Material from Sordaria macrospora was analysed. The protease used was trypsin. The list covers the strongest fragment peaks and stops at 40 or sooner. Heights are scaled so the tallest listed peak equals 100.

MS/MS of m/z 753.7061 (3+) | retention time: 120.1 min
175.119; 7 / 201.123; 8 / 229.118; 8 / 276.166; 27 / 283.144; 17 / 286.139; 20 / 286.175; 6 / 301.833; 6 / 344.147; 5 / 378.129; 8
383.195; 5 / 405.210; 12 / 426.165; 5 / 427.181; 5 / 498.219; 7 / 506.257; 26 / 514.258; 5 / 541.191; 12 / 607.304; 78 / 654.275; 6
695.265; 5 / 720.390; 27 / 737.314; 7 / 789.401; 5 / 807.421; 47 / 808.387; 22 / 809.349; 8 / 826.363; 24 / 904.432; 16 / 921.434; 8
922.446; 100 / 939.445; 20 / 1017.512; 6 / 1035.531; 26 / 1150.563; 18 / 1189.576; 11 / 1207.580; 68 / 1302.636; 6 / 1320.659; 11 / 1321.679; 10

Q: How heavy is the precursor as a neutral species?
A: Multiplying (m/z − 1.00728) by 3 gives a neutral mass of 2258.096 Da.

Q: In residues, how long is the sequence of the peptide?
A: It contains 20 residues.

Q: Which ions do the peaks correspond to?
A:
m/z 175.119: y1
m/z 201.123: int(SL)
m/z 229.118: int(DL)
m/z 276.166: y2
m/z 283.144: a2
m/z 286.139: int(IGD)
m/z 286.175: int(LTA)
m/z 344.147: int(DDL)
m/z 378.129: int(FDD)
m/z 405.210: y3
m/z 426.165: b3
m/z 506.257: y4
m/z 541.191: b4
m/z 607.304: y5
m/z 654.275: b5
m/z 720.390: y6
m/z 737.314: b6-H2O
m/z 807.421: y7
m/z 826.363: b7
m/z 904.432: y8-H2O
m/z 921.434: b8-H2O
m/z 922.446: y8
m/z 939.445: b8
m/z 1017.512: y9-H2O
m/z 1035.531: y9
m/z 1150.563: y10
m/z 1189.576: y11-H2O
m/z 1207.580: y11
m/z 1320.659: y12

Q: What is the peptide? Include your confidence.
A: YFDDLTAIIGDLDSLTTETR (near certain)